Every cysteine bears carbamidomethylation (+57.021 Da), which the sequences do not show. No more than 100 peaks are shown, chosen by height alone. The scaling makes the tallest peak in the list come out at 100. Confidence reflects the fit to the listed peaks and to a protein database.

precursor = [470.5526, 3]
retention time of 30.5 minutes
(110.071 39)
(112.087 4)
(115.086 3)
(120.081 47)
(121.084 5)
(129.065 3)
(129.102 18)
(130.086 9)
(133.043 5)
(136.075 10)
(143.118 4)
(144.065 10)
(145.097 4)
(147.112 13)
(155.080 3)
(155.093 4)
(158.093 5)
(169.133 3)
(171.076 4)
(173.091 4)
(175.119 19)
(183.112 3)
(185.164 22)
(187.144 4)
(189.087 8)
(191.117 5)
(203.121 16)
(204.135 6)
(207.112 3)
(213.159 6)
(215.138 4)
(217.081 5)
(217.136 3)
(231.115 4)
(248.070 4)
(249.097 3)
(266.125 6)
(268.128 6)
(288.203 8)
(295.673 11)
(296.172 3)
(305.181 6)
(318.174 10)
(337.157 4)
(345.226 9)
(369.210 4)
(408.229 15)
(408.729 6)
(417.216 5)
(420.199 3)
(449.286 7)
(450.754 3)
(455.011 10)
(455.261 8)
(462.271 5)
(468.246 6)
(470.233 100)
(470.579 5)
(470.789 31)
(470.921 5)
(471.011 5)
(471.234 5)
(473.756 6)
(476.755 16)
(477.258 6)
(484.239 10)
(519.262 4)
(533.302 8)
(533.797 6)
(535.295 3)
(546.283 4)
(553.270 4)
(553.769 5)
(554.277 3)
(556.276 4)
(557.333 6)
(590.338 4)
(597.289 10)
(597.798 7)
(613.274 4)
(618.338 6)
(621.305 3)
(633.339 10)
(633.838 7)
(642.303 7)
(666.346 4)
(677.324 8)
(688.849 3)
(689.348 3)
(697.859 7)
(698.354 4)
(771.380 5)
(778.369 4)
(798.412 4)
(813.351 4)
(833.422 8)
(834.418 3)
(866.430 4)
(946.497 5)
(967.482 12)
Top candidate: DTSCLAERWSGK (prob. 90%)
Chemical formula: C58H92N18O21S; Monoisotopic mass: 1408.6405 Da; Precursor mass error: -3.2 ppm; Matched intensity: 15%; Cleavages seen: 7 of 11; From protein: Protein canopy homolog 3 (Cnpy3, Q9DAU1); Residues: 203-214; Neutral mass: 1408.636 Da; Stretches of unproven order: D1-T2, A6-E7, R8-S10
Peak labels: 112.087 immonium R-NH3; 129.102 y1-H2O+; 130.086 y1-NH3+; 133.043 immonium C(cam); 147.112 y1+; 189.087 a2+; 204.135 y2+; 217.081 b2+; 417.216 y7++; 473.756 y8++; 553.769 y9++; 597.289 y10++; 633.339 y5+; 833.422 y7+; 834.418 y7+ 13C; 946.497 y8+

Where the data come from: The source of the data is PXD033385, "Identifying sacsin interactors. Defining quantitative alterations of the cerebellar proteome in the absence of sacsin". The study covers Homo sapiens and Mus musculus. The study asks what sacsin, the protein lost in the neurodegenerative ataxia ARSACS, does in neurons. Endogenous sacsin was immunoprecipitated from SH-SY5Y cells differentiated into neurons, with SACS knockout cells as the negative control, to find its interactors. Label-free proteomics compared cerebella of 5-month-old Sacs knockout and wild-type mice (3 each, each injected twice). Recorded for this sample: strain: C57BL/6; material: cerebellum; genotype: wild type; extract: whole tissue lysate (8 M urea); method: Orbitrap Exploris 480. Enzyme: trypsin. These are HCD spectra.